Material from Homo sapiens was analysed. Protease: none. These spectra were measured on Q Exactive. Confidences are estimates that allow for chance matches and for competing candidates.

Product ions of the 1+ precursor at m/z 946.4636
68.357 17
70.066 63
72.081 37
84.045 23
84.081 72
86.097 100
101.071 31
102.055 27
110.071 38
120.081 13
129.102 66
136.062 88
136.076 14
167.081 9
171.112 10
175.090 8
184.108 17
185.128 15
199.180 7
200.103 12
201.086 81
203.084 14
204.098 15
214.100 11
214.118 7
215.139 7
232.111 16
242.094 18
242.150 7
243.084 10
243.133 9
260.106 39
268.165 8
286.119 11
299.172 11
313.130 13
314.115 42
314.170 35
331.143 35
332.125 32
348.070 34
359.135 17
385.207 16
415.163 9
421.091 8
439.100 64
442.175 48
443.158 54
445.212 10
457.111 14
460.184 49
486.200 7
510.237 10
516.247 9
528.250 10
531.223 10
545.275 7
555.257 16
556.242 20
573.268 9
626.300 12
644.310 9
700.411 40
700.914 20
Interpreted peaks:
204.098	y2 +NA
260.106	b2 +QM
331.143	b3 +A
460.184	b4 +E
573.268	b5 +I
644.310	b6 +A
442.175	b4-H2O
443.158	b4-NH3
555.257	b5-H2O
556.242	b5-NH3
626.300	b6-H2O
101.071	a1
232.111	a2
545.275	a5
314.115	int MAE-H2O
314.170	int AEI
332.125	int MAE
385.207	int AEIA
445.212	int MAEI
72.081	V immonium
84.045	E-H2O immonium
86.097	L/I immonium
102.055	E immonium
Best hit: QMAEIAVNA (confidence 0.99)
Modified residues: none
Formula: C39H67N11O14S
Monoisotopic mass: 945.4590 Da
Precursor error: -2.8 ppm
Explained intensity: 43%
Backbone bonds with an ion: 6 of 8
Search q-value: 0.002
Protein: T-complex protein 1 subunit epsilon (CCT5, P48643)
Location: 184-192
Stretches of unproven order: Q1-M2, N8-A9